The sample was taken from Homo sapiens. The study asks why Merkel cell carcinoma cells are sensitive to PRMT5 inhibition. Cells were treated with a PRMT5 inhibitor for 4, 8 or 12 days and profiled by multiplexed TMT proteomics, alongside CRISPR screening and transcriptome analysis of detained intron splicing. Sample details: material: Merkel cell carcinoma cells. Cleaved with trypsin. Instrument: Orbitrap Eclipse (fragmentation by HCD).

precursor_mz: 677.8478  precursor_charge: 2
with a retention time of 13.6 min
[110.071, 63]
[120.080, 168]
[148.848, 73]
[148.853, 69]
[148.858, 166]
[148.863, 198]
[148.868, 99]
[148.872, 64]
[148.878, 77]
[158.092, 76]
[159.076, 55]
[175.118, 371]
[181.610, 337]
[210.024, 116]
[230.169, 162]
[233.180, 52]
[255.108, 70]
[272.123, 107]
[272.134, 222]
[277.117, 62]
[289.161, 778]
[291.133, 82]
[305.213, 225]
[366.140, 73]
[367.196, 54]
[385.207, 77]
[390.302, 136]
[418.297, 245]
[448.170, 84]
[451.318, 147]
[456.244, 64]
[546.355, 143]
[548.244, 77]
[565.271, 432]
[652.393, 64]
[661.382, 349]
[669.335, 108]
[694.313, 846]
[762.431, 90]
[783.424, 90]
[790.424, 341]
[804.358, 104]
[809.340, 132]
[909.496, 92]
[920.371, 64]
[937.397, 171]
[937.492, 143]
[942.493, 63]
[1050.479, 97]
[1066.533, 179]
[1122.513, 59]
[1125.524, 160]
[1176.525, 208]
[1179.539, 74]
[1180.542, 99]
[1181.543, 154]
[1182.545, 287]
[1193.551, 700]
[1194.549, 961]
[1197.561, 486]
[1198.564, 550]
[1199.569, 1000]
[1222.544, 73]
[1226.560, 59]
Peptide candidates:
1) (tmtpro)-LQDEFENR: near certain
PTMs: a TMTpro tag on the N-terminus; Formula: C52[13C]7H92N14[15N]2O20; Mass error: -2.9 ppm; Intensity explained: 41%; Protein match: Eukaryotic translation initiation factor 4 gamma 2 (EIF4G2, P78344); Position in protein: 171-178; Species: Homo sapiens; Measured neutral mass: 1353.681 Da
Matched peaks: 120.080: imm F | 158.092: y1-17 | 175.118: y1 | 272.134: y2-17 | 289.161: y2 | 305.213: intact tag | 390.302: a1 | 418.297: b1 | 546.355: b2 | 548.244: y4-17 | 565.271: y4 | 661.382: b3 | 669.335: precursor-17(2+) | 694.313: y5 | 762.431: a4 | 790.424: b4 | 809.340: y6 | 909.496: a5 | 920.371: y7-17 | 937.397: y7 | 937.492: b5 | 1066.533: b6